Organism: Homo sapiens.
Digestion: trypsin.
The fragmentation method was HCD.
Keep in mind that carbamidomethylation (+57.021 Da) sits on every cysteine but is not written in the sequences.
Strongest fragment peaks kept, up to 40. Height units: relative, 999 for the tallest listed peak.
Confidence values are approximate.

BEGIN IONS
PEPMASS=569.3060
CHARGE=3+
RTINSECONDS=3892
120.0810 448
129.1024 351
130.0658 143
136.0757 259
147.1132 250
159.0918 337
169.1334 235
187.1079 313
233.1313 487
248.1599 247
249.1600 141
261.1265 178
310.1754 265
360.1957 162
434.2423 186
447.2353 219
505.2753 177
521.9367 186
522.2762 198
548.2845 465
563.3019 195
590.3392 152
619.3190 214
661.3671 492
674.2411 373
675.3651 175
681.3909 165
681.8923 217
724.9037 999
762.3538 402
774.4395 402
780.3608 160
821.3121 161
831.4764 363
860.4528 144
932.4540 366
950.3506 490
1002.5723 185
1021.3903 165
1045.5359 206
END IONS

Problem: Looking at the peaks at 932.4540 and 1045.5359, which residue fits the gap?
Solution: A difference of 113.0819 is observed; it matches leucine or isoleucine (L/I), residue mass 113.0841.

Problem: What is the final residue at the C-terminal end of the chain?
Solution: Lysine, symbol K.

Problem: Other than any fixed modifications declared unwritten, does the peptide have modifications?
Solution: Yes. The peptide carries the following: carbamylation on the N-terminus.

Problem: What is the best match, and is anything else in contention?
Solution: (carb)-DVSFRNIGIITHYK
Confidence: 0.99

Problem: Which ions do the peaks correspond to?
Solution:
| m/z | ion |
|---|---|
| 147.1132 | y1+ |
| 310.1754 | y2+ |
| 447.2353 | y3+ |
| 548.2845 | y4+ |
| 661.3671 | y5+ |
| 774.4395 | y6+ |
| 831.4764 | y7+ |
| 681.3909 | y11++ |
| 724.9037 | y12++ |
| 762.3538 | b6+ |
| 932.4540 | b8+ |
| 1045.5359 | b9+ |
| 129.1024 | y1-H2O+ |
| 563.3019 | precursor-H2O+++ |
| 187.1079 | internal VS |
| 120.0810 | F immonium |
| 136.0757 | Y immonium |
| 681.8923 | y11++ isotope |

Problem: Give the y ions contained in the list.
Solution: y1, y2, y3, y4, y5, y6, y7, y11 and y12.